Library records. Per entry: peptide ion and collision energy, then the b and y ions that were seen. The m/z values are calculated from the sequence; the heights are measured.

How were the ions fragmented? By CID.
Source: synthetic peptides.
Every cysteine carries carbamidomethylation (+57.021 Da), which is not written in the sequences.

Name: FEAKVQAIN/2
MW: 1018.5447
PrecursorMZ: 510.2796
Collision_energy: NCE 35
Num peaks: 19
246.14 6 y2
277.12 24 b2
288.16 2 b5 2+
317.18 7 y3
348.16 6 b3
372.22 2 y7 2+
387.71 10 b7 2+
436.75 5 y8 2+
444.25 52 b8 2+
445.24 7 y4
476.25 6 b4
544.31 5 y5
575.32 10 b5
672.40 9 y6
703.38 19 b6
743.44 57 y7
774.41 28 b7
872.48 3 y8
887.50 100 b8

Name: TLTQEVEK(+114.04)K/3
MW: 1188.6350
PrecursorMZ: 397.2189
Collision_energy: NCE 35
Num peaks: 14
195.13 2 y2 2+
215.14 15 b2
259.65 1 y3 2+
309.18 5 y4 2+
389.25 4 y2
437.74 1 y6 2+
444.25 1 b4
488.26 100 y7 2+
518.29 17 y3
522.27 1 b8 2+
544.80 2 y8 2+
573.29 8 b5
617.36 3 y4
746.40 4 y5

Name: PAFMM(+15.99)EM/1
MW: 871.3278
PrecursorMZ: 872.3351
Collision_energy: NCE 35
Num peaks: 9
279.10 5 y2
316.17 11 b3
426.14 26 y3
447.21 14 b4
557.18 15 y4
594.24 36 b5
704.25 19 y5
723.28 100 b6
775.28 6 y6

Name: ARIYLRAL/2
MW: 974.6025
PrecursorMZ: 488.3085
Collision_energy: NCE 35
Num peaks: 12
203.14 9 y2
228.15 22 b2
341.23 9 b3
359.24 13 y3
387.24 96 b6 2+
422.76 13 b7 2+
452.79 13 y7 2+
472.32 26 y4
504.29 13 b4
617.38 26 b5
635.39 57 y5
748.47 100 y6

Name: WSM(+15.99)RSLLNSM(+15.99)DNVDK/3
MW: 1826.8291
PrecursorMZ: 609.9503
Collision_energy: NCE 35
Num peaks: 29
262.14 8 y2
389.19 12 b6 2+
412.68 16 y7 2+
421.15 4 b3
445.73 32 b7 2+
469.70 32 y8 2+
475.25 12 y4
502.75 20 b8 2+
526.24 20 y9 2+
546.27 12 b9 2+
577.26 36 b4
582.78 100 y10 2+
590.28 36 y5
619.79 8 b10 2+
626.30 4 y11 2+
664.29 4 b5
677.30 16 b11 2+
704.35 20 y12 2+
734.32 12 b12 2+
737.31 24 y6
777.37 48 b6
783.86 16 b13 2+
821.38 60 y14 2+
824.35 48 y7
841.37 44 b14 2+
890.46 24 b7
938.39 52 y8
1004.50 8 b8
1051.47 8 y9